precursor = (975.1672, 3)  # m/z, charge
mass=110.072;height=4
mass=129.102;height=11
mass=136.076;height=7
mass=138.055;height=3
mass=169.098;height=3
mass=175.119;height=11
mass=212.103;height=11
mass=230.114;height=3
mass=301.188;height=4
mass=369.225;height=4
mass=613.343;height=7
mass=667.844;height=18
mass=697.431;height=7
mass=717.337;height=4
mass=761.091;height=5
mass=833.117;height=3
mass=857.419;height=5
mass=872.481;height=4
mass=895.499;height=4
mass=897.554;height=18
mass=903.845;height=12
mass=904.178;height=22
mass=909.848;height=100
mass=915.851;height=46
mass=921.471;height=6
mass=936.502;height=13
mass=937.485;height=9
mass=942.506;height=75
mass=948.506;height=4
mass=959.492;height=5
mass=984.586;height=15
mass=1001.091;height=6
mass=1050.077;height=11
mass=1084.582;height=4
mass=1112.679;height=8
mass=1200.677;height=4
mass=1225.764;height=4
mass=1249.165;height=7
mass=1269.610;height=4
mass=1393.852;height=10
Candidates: no confident match

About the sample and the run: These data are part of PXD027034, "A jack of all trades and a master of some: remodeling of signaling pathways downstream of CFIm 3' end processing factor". Source species: Homo sapiens. Instrument | Q Exactive HF.